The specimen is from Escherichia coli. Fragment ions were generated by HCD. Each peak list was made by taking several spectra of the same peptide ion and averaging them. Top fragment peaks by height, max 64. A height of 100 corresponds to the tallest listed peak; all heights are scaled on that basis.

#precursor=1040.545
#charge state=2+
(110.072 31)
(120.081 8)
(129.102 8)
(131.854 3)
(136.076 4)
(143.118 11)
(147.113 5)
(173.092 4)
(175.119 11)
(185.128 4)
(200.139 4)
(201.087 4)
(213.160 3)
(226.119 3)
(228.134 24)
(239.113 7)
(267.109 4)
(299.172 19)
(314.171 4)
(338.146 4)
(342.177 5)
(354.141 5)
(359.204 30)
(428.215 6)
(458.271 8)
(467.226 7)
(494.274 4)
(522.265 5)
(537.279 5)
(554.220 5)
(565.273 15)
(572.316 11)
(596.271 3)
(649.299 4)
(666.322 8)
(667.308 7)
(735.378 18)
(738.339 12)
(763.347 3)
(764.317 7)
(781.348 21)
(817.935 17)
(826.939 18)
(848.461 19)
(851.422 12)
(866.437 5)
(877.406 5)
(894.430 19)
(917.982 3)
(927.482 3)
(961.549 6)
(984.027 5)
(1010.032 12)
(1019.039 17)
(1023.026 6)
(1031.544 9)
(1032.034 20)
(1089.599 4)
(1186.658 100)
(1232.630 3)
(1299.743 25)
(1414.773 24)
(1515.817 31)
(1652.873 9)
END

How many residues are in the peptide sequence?
Number of residues: 18.

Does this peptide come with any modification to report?
Yes, specifically carbamylation on the N-terminus.

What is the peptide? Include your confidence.
* [+43.0058]-AIAEHTDLPQILYNVPSR	99%

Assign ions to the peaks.
  1186.658 y10
  1515.817 y13
  110.072 immonium H
  359.204 y3
  1299.743 y11
  228.134 b2
  1414.773 y12
  781.348 b7
  1032.034 p-NH3²⁺
  299.172 b3
  894.430 b8
  848.461 y7
  735.378 y6
  826.939 y14²⁺
  817.935 y14-H2O²⁺
  565.273 b5
  572.316 y5
  175.119 y1
  1031.544 p-H2O²⁺
  1652.873 y14
  666.322 b6
  458.271 y4
  239.113 int. HT
  467.226 int. HTDL
  428.215 b4
  961.549 y8
  537.279 a5
  354.141 int. HTD
  342.177 y3-NH3
  866.437 a8
  173.092 int. AE-CO
  201.087 int. AE
  267.109 int. EH
  1089.599 y9
  136.076 immonium Y
  314.171 int. IAE
  185.128 int. IA
  338.146 int. AEH
  200.139 a2
  226.119 int. PQ
  1232.630 b11
  917.982 y16-H2O²⁺

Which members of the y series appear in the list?
y1, y3, y4, y5, y6, y7, y8, y9, y10, y11, y12, y13 and y14.

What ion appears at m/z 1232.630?
m/z 1232.630 corresponds to b11, i.e. the first 11 residues (AIAEHTDLPQI), charge 1+.

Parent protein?
4-hydroxy-tetrahydrodipicolinate synthase (dapA, P0A6L2), residues 121 to 138.